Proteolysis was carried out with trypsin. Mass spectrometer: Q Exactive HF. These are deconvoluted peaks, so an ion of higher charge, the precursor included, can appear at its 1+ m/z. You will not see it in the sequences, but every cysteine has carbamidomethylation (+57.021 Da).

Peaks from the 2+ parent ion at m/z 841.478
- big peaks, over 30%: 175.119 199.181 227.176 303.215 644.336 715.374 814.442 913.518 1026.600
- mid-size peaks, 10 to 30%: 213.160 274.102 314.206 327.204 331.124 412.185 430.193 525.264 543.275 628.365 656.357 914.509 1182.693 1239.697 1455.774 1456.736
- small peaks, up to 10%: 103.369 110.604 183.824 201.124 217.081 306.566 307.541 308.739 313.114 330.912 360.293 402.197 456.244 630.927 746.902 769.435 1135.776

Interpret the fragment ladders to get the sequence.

The precursor ion at m/z 841.478 carries charge 2+, so its neutral mass is 1680.941 Da.

y ladder, read from the C-terminal end, beginning with water plus a proton (19.018):
y1 175.119: +156.101 = R
y2 303.215: +128.096 = K
y(n) 644.336: +341.121 = an open gap
y(n) 715.374: +71.038 = A
y(n) 814.442: +99.068 = V
y(n) 913.518: +99.076 = V
y(n) 1026.600: +113.082 = L/I
y(n) 1182.693: +156.093 = a gap that may be R, or G + V (this step gives no order)
y(n) 1239.697: +57.004 = G
y(n) 1455.774: +216.077 = a gap that may be D + T, or E + S (this step gives no order)
From the last y ion to the whole peptide (MH+): 226.17 = perhaps L/I + L/I

b ladder as read from the N-terminus, with a proton (1.007) as the base:
b2 227.176: +226.169 = perhaps L/I + L/I
b3 314.206: +87.030 = S
b(n) 656.357: +342.151 = an open gap
b(n) 769.435: +113.078 = L/I

The complement of y 1239.697 lies 129.05 from b 314.206: E

Putting the steps together: <226.169>SEG<156.093>LVVA<341.121>KR. This is not a full sequence. Leu and Ile weigh the same, so both are written L.

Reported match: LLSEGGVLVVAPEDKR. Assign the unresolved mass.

The gap of 226.169 is LL, calculated 226.168.
The gap of 156.093 is GV, calculated 156.090.
The gap of 341.121 is PED, calculated 341.122.
The peptide's calculated mass is 1680.941 Da.

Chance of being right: 0.99
Identified fragments: 303.215 -> y2, 1026.600 -> y9, 199.181 -> a2, 814.442 -> y7, 715.374 -> y6, 644.336 -> y5, 913.518 -> y8, 227.176 -> b2, 175.119 -> y1, 1239.697 -> y12, 1455.774 -> y14, 327.204 -> internal GGVL, 656.357 -> b7, 1182.693 -> y11, 628.365 -> a7, 213.160 -> internal VL, 274.102 -> internal SEG, 314.206 -> b3, 331.124 -> internal SEGG, 217.081 -> internal SE, 769.435 -> b8, 201.124 -> internal LS